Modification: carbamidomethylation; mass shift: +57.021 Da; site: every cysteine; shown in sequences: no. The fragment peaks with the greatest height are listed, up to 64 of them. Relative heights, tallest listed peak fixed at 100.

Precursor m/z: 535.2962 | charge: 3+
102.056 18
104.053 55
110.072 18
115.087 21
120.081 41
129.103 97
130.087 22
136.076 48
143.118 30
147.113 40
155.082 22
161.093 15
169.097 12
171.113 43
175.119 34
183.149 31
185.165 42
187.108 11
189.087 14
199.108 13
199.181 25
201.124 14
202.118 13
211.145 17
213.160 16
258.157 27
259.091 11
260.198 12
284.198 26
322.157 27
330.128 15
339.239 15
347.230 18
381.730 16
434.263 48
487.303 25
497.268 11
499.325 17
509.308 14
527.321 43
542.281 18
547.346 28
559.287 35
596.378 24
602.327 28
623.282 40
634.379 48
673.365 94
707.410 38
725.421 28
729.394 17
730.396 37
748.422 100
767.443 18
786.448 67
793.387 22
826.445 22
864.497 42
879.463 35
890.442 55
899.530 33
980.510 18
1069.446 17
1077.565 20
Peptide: TSKPIPTMNSLSSLK - confident
Calculated monoisotopic mass: 1602.8651 Da | Mass error: +1.0 ppm | Matched intensity: 39% | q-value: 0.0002 | Protein's organism: Trypanosoma brucei
Peak assignments: imm(M) = 104.053 | y1-H2O = 129.103 | y1-NH3 = 130.087 | y1 = 147.113 | a2 = 161.093 | b2 = 189.087 | b4-NH3 2+ = 199.108 | y2 = 260.198 | int(KPI) = 339.239 | y3 = 347.230 | y4 = 434.263 | a5 = 499.325 | b5-H2O = 509.308 | b5 = 527.321 | y5 = 547.346 | y6 = 634.379 | b7-H2O = 707.410 | b7 = 725.421 | b14 2+ = 729.394 | y7 = 748.422 | y8 = 879.463 | y9 = 980.510 | y10 = 1077.565

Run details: Source organism: Trypanosoma brucei. Sample details: material: cells; time: bloodstream form. Proteolysis was carried out with trypsin. The data come from Q Exactive. Fragment peaks have been charge-reduced to 1+ wherever their charge could be determined.